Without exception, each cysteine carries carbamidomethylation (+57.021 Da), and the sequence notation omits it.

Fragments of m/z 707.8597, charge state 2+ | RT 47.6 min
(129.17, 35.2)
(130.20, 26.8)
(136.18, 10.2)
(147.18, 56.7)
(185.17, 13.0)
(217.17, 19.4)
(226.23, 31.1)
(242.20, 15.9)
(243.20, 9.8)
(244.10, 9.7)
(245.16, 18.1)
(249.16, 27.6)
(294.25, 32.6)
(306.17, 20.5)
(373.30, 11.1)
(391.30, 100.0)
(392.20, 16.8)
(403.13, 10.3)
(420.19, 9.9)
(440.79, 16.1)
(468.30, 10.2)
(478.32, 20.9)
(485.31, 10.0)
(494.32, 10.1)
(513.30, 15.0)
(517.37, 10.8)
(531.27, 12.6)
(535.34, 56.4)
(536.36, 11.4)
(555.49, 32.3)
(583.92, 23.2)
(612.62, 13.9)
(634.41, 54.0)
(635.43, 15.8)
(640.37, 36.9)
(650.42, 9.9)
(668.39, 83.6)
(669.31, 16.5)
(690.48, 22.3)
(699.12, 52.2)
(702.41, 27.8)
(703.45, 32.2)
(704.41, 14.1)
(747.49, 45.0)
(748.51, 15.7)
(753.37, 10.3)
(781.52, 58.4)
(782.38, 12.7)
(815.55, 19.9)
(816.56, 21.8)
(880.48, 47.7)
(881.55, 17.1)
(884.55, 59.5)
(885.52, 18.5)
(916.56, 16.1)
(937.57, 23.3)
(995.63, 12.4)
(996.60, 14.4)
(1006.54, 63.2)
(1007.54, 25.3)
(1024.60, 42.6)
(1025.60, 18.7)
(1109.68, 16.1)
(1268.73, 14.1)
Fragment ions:
147.18 y1
294.25 y2
391.30 y3
478.32 y4
535.34 y5
634.41 y6
747.49 y7
884.55 y8
1109.68 y10
555.49 y10 2+
583.92 y11 2+
612.62 y12 2+
249.16 b2
306.17 b3
403.13 b4
531.27 b5
668.39 b6
781.52 b7
880.48 b8
440.79 b8 2+
937.57 b9
1024.60 b10
1268.73 b12
129.17 y1-H2O
373.30 y3-H2O
517.37 y5-H2O
995.63 y9-NH3
513.30 b5-H2O
650.42 b6-H2O
1006.54 b10-H2O
996.60 a10
699.12 parent-H2O 2+
136.18 immonium Y
392.20 y3 13C
536.36 y5 13C
635.43 y6 13C
669.31 b6 13C
748.51 y7 13C
782.38 b7 13C
881.55 b8 13C
885.52 y8 13C
1025.60 b10 13C
Proposed peptide: [Formyl]-YGGPQHIVGSPFK, probability 90%
Precursor error: +0.5 ppm; From protein: Filamin-C (FLNC, Q14315); Measured neutral mass: 1413.705 Da; Residues the ladder does not order: none

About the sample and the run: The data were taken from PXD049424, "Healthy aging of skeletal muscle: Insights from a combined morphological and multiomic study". Taxonomy: Homo sapiens. Conditions of this sample: material: skeletal muscle biopsy; clinical group: healthy (no neuromuscular disorder); extract: whole tissue protein lysate, tryptic digest. Protease: trypsin. MS2 spectra: HCD, acquired on Orbitrap Fusion Lumos. The fragment scans are low resolution (about ±0.5 m/z).